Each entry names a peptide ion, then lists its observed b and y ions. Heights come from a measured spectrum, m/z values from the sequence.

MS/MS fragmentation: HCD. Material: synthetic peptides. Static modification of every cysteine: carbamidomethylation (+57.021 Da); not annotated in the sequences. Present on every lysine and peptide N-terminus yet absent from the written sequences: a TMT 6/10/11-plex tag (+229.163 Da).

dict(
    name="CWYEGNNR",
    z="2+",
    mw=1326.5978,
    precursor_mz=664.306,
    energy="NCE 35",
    ms2=[(175.119,0.63,"y1"),(289.162,0.12,"y2"),(390.201,0.95,"b1"),(403.205,0.04,"y3"),(460.226,1.00,"y4"),(576.280,0.58,"b2"),(589.269,0.18,"y5"),(739.344,0.49,"b3"),(752.332,0.34,"y6"),(868.386,0.61,"b4"),(925.408,0.21,"b5"),(938.411,0.42,"y7"),(1039.450,0.20,"b6"),(1153.493,0.20,"b7")]
)

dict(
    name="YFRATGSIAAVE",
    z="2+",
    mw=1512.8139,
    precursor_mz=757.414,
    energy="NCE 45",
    ms2=[(148.060,0.67,"y1"),(247.129,0.31,"y2"),(393.234,0.64,"b1"),(463.258,0.18,"b6++"),(506.774,1.00,"b7++"),(540.302,0.51,"b2"),(563.316,0.56,"b8++"),(598.835,0.40,"b9++"),(634.353,0.03,"b10++"),(696.403,0.11,"b3"),(868.488,0.03,"b5"),(925.509,0.07,"b6"),(1012.541,0.29,"b7"),(1125.625,0.11,"b8"),(1196.662,0.08,"b9")]
)

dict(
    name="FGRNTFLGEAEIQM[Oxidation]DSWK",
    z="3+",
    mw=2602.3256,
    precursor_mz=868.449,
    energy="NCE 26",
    ms2=[(376.276,0.57,"y1"),(520.258,0.14,"y6++"),(533.306,0.14,"b7++"),(562.355,0.29,"y2"),(576.800,0.14,"y7++"),(626.338,0.43,"b9++"),(649.387,0.71,"y3"),(661.856,0.14,"b10++"),(726.378,1.00,"b11++"),(764.414,0.29,"y4"),(782.920,0.86,"b12++"),(846.949,0.57,"b13++"),(911.449,0.29,"y5"),(920.467,0.29,"b14++"),(977.980,0.57,"b15++"),(1039.508,0.29,"y6")]
)

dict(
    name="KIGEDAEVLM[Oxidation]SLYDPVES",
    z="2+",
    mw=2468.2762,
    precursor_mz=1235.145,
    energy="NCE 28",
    ms2=[(235.092,0.02,"y2"),(334.161,0.01,"y3"),(431.214,0.32,"y4"),(546.241,0.09,"y5"),(587.428,0.04,"b1"),(700.512,0.02,"b2"),(707.421,0.08,"b9++"),(709.304,0.05,"y6"),(780.939,0.12,"b10++"),(822.388,0.02,"y7"),(824.455,0.17,"b11++"),(880.997,0.16,"b12++"),(886.576,0.02,"b4"),(909.420,0.02,"y8"),(962.529,0.22,"b13++"),(1001.603,0.11,"b5"),(1020.042,1.00,"b14++"),(1056.455,0.02,"y9"),(1068.569,0.03,"b15++"),(1072.640,0.02,"b6"),(1118.103,0.14,"b16++"),(1169.539,0.01,"y10"),(1182.624,0.18,"b17++"),(1201.683,0.06,"b7"),(1300.751,0.09,"b8"),(1413.835,0.06,"b9"),(1560.871,0.02,"b10"),(1760.987,0.02,"b12")]
)

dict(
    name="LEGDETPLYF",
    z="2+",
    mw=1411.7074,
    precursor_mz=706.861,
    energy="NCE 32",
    ms2=[(166.086,0.07,"y1"),(329.150,0.24,"y2"),(343.254,0.05,"b1"),(472.297,0.04,"b2"),(529.318,0.02,"b3"),(539.286,0.09,"y4"),(644.345,0.18,"b4"),(773.388,0.32,"b5"),(874.436,1.00,"b6"),(971.488,0.05,"b7"),(1084.572,0.85,"b8"),(1247.636,0.03,"b9")]
)

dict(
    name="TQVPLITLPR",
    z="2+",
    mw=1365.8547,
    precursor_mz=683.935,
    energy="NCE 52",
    ms2=[(175.119,0.39,"y1"),(272.172,0.35,"y2"),(331.218,0.66,"b1"),(385.256,0.07,"y3"),(459.276,1.00,"b2"),(486.303,0.06,"y4"),(558.345,0.69,"b3"),(599.388,0.03,"y5"),(655.398,0.06,"b4"),(712.472,0.01,"y6"),(768.482,0.15,"b5"),(809.524,0.05,"y7"),(881.566,0.01,"b6"),(908.593,0.01,"y8")]
)

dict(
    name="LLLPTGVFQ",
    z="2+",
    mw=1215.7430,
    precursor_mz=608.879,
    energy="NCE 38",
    ms2=[(147.076,0.63,"y1"),(294.145,0.44,"y2"),(343.254,0.27,"b1"),(456.338,0.52,"b2"),(569.422,1.00,"b3"),(767.523,0.09,"b5"),(824.544,0.57,"b6"),(923.613,0.25,"b7"),(1070.681,0.04,"b8")]
)

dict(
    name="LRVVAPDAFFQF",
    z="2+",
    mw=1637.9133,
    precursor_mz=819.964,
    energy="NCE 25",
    ms2=[(166.086,0.02,"y1"),(294.145,0.20,"y2"),(343.254,0.03,"b1"),(441.213,0.09,"y3"),(490.808,0.34,"b7++"),(526.327,0.09,"b8++"),(588.282,0.02,"y4"),(598.424,0.02,"b3"),(599.861,0.28,"b9++"),(673.395,0.48,"b10++"),(697.492,0.04,"b4"),(737.424,1.00,"b11++"),(768.529,0.13,"b5"),(871.398,0.07,"y7"),(942.436,0.03,"y8"),(980.609,0.09,"b7"),(1051.646,0.07,"b8"),(1198.715,0.14,"b9"),(1345.783,0.12,"b10")]
)

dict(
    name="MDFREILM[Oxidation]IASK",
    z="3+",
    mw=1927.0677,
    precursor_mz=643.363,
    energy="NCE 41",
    ms2=[(361.211,0.14,"b1"),(376.276,0.37,"y1"),(390.207,0.13,"b4++"),(454.729,0.18,"b5++"),(463.308,0.47,"y2"),(476.238,1.00,"b2"),(511.271,0.14,"b6++"),(534.345,0.72,"y3"),(567.813,0.15,"b7++"),(575.341,0.02,"y8++"),(623.306,0.11,"b3"),(641.330,0.08,"b8++"),(647.429,0.32,"y4"),(653.392,0.02,"y9++"),(697.872,0.01,"b9++"),(726.926,0.07,"y10++"),(776.907,0.01,"b11++"),(779.407,0.02,"b4"),(794.464,0.03,"y5"),(908.450,0.02,"b5"),(1021.534,0.04,"b6"),(1134.618,0.04,"b7")]
)